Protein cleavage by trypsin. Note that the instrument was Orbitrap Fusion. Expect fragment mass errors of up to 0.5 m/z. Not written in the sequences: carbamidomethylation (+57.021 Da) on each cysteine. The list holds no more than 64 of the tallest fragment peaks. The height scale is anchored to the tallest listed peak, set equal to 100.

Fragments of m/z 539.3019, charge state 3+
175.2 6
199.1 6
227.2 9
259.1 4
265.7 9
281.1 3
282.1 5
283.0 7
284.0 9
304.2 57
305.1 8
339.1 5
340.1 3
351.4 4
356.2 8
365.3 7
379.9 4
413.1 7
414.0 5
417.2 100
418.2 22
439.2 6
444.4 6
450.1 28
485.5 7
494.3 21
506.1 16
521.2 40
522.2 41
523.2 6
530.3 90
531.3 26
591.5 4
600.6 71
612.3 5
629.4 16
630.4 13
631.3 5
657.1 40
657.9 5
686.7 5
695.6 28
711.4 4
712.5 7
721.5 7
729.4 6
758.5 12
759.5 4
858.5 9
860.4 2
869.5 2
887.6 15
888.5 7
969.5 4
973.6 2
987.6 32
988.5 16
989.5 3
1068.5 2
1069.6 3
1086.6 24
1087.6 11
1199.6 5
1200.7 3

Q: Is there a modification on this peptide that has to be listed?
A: No, nothing to report.

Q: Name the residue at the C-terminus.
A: Arginine (R)

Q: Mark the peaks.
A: y1 = 175.2, a2 = 199.1, b2 = 227.2, y4^2+ = 265.7, y2 = 304.2, b7-H2O^2+ = 356.2, b7^2+ = 365.3, y6^2+ = 379.9, y3 = 417.2, y3 isotope = 418.2, y7^2+ = 444.4, y4 = 530.3, y4 isotope = 531.3, b11-H2O^2+ = 591.5, b11^2+ = 600.6, y5 = 629.4, b12^2+ = 657.1, y12^2+ = 695.6, b7-H2O = 711.4, b13^2+ = 721.5, b7 = 729.4, y6 = 758.5, y6 isotope = 759.5, b8 = 858.5, y7-H2O = 869.5, y7 = 887.6, y7 isotope = 888.5, b9 = 987.6, b9 isotope = 988.5, b10-NH3 = 1069.6, b10 = 1086.6, b10 isotope = 1087.6, b11 = 1199.6, b11 isotope = 1200.7

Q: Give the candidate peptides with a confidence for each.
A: {"LITTNSVEEVILER": "99%"}

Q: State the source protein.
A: Transcription regulatory protein SNF2 (SNF2, P22082), residues 1211 to 1224.

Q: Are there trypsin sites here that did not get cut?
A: Zero missed sites.

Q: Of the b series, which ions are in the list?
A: b2, b7, b8, b9, b10, b11, b12 and b13.